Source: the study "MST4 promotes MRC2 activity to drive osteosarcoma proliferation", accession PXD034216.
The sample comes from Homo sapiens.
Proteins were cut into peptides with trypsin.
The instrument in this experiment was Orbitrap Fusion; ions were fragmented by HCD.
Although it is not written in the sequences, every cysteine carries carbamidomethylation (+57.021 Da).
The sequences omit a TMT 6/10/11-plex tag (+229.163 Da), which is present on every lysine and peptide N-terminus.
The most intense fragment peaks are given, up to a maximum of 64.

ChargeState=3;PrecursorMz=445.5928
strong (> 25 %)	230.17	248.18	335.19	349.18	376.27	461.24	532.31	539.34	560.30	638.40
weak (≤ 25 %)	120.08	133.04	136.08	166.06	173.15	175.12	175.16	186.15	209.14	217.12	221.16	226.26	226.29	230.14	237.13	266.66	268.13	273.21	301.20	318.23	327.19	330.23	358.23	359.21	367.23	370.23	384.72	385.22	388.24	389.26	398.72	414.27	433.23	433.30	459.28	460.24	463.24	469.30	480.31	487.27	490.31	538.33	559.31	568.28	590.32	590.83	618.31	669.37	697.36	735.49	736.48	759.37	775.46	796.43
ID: ACVHVYK
ID confidence: 0.99
Mass error: -1.2 ppm
Assignments: 376.27 [y1]; 539.34 [y2]; 638.40 [y3]; 775.46 [y4]; 388.24 [y4(2+)]; 301.20 [b1]; 461.24 [b2]; 560.30 [b3]; 697.36 [b4]; 349.18 [b4(2+)]; 796.43 [b5]; 398.72 [b5(2+)]; 273.21 [a1]; 532.31 [a3]; 669.37 [a4]; 209.14 [int(VH-CO)]; 237.13 [int(VH)]; 133.04 [immonium C(cam)]; 136.08 [immonium Y]; 230.17 [whole tag]